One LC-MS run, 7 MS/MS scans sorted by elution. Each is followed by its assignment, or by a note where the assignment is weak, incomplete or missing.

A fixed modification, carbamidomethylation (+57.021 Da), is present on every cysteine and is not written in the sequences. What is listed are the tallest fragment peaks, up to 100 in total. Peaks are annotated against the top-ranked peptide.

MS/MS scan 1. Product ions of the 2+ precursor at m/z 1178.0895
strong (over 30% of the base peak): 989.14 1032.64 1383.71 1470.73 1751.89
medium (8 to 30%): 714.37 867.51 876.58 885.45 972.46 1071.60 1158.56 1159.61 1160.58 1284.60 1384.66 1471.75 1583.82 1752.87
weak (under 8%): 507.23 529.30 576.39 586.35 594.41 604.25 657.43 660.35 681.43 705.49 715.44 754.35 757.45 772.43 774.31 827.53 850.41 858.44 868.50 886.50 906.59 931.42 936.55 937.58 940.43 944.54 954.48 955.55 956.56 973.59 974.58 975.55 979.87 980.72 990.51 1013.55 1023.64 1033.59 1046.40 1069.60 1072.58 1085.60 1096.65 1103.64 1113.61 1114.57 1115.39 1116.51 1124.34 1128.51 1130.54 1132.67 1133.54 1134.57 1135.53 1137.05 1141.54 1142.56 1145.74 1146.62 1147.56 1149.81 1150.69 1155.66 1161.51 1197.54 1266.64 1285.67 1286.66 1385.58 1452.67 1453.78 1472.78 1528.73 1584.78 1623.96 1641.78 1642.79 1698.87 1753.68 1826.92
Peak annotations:
1158.56  y12
1383.71  y15
1583.82  y17
772.43  b6
972.46  b8
1197.54  b11
885.45  y8-NH3
1069.60  y11-H2O
954.48  b8-H2O
886.50  y8-NH3 13C
1384.66  y15 13C
1584.78  y17 13C
Peptide call: VQRMWAEAAGPAGGAEPLFPGSR
Match probability: 0.50

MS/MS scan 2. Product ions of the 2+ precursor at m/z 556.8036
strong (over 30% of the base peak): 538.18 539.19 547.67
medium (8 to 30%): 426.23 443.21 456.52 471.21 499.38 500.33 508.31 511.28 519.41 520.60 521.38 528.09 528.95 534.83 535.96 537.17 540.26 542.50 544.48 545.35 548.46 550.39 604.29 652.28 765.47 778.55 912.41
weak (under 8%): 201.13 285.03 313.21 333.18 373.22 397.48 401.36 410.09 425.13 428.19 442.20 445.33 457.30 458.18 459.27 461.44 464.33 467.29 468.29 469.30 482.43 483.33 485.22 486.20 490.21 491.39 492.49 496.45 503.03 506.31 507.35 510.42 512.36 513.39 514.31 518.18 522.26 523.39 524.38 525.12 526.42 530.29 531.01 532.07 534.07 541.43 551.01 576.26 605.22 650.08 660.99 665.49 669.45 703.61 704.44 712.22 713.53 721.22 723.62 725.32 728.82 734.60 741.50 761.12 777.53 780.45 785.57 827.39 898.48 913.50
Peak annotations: no assignments
Peptide call: none found

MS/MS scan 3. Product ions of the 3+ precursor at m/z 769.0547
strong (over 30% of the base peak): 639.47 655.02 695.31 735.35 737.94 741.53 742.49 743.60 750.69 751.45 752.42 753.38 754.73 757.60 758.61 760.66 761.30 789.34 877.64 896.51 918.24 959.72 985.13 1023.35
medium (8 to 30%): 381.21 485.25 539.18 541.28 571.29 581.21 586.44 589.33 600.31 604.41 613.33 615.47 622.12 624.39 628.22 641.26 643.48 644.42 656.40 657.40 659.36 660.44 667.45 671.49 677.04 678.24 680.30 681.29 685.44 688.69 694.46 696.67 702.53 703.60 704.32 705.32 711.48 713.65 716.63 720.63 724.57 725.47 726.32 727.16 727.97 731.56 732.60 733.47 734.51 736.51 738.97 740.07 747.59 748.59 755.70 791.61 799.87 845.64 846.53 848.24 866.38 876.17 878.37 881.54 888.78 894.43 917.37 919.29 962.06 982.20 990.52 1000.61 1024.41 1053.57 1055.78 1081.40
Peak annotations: no assignments
Peptide call: no confident match

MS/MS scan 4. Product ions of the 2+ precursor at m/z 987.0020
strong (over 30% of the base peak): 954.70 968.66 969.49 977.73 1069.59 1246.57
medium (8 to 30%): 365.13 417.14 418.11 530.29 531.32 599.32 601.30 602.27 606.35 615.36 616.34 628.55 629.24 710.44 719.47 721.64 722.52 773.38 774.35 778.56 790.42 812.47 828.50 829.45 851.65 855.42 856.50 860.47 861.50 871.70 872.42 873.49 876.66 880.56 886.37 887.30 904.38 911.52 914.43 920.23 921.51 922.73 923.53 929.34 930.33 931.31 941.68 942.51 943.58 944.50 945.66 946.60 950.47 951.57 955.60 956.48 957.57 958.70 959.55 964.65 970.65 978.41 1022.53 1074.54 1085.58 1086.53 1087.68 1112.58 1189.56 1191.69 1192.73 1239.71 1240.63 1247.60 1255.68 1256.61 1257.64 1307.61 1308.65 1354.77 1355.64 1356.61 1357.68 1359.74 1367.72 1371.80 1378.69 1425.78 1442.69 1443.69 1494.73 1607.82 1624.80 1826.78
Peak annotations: no assignments
Peptide call: no reliable match

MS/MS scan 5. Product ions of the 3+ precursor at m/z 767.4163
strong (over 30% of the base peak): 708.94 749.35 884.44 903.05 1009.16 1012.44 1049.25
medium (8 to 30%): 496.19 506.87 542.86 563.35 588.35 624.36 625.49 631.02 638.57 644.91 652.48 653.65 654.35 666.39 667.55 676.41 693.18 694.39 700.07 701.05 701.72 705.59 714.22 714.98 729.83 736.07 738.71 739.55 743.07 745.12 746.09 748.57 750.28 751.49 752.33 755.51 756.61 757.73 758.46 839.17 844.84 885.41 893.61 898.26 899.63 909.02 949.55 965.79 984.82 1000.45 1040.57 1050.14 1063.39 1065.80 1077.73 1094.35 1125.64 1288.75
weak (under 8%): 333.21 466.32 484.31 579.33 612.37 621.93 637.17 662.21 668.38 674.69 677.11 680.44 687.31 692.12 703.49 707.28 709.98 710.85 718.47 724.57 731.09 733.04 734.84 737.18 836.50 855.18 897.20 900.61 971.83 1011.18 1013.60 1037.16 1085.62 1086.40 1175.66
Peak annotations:
1012.44  y9
1175.66  y10
588.35  y10^2+
903.05  y16^2+
1094.35  y20^2+
496.19  b5
694.39  b7
751.49  b8
1125.64  b11
563.35  b11^2+
1288.75  b12
644.91  b12^2+
718.47  b13^2+
1077.73  b20^2+
676.41  b7-H2O
1013.60  y9 13C
Peptide call: LVPVSVVGIFNYFGAESLFNK
Match probability: 0.60

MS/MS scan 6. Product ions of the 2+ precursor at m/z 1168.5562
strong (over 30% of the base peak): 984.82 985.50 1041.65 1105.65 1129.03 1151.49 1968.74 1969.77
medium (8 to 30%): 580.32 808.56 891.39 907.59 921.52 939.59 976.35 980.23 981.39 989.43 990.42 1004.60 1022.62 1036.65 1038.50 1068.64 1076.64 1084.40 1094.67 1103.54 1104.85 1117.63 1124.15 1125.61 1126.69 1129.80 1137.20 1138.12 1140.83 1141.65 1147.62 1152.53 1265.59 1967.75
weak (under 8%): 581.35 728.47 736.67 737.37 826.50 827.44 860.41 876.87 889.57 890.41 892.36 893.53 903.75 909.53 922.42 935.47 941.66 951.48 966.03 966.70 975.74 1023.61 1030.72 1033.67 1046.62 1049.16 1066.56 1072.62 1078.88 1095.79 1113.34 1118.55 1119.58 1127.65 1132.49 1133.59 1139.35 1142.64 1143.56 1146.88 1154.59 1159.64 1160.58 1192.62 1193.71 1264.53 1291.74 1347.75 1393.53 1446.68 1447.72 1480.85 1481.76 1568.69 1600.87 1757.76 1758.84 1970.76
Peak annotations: no assignments
Peptide call: unidentified

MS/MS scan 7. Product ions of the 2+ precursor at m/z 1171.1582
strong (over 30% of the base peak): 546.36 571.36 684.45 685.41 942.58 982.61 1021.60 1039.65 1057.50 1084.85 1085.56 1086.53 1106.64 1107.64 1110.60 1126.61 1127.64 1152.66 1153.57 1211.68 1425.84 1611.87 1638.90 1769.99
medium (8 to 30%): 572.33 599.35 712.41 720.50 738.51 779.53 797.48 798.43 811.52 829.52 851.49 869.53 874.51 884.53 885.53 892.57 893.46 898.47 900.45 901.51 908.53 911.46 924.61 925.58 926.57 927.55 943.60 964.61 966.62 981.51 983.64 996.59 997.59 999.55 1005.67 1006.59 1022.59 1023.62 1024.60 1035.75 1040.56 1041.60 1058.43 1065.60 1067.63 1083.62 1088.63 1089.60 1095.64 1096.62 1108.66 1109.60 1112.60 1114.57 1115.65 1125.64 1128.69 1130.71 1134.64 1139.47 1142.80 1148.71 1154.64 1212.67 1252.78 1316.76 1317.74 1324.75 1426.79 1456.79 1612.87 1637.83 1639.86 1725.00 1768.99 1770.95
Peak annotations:
720.50  y6
996.59  y8
1110.60  y9
1211.68  y10
1324.75  y11
1425.84  y12
1611.87  y13
1725.00  y14
1085.56  y18^2+
1130.71  b10
599.35  b6-H2O
712.41  b7-H2O
898.47  b8-H2O
999.55  b9-H2O
1112.60  b10-H2O
997.59  y8 13C
1212.67  y10 13C
1426.79  y12 13C
1612.87  y13 13C
Peptide call: TAPFSILWTLTNYLYLLALK
Match probability: 0.90
Modifications: none; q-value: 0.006

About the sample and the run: Sample details: run type: standard; material: synthetic tryptic peptide pool. Instrument: Orbitrap Fusion ETD, CID. Fragment m/z values are accurate only to about 0.5. Material: synthetic peptides.